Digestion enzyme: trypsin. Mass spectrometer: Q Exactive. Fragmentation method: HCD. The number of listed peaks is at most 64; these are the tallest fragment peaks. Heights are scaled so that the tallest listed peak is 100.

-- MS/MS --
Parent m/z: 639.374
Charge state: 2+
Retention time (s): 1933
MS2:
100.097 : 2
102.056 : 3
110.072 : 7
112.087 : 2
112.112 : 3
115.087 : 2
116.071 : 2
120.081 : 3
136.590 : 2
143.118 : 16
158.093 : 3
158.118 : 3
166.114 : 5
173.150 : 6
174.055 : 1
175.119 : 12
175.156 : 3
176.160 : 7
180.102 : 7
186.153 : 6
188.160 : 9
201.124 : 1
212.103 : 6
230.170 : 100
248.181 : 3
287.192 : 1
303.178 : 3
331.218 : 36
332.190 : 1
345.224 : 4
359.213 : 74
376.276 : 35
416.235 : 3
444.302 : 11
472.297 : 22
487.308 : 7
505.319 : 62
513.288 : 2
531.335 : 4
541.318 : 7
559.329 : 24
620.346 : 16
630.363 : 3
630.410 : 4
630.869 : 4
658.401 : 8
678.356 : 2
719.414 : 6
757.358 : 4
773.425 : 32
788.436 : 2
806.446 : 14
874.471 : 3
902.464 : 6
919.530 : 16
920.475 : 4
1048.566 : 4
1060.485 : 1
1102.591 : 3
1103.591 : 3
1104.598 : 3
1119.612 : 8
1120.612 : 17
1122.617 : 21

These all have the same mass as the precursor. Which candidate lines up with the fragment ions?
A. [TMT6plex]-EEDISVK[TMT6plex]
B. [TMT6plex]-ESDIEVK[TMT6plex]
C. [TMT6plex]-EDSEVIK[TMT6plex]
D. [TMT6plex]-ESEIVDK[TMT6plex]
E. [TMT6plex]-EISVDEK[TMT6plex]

Answer: E
The number of matched b and y ions is 4 for A, 4 for B, 4 for C, 4 for D and 12 for E.

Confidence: confident
Peak labels:
* 102.056 = Imm-E
* 201.124 = int(IS)
* 230.170 = cleaved tag
* 331.218 = a1
* 359.213 = b1
* 376.276 = y1
* 444.302 = a2
* 472.297 = b2
* 487.308 = y2-18
* 505.319 = y2
* 531.335 = a3
* 541.318 = b3-18
* 559.329 = b3
* 620.346 = y3
* 630.363 = p-18^2
* 630.869 = p-18^2 13C
* 658.401 = b4
* 719.414 = y4
* 773.425 = b5
* 788.436 = y5-18
* 806.446 = y5
* 874.471 = a6
* 902.464 = b6
* 919.530 = y6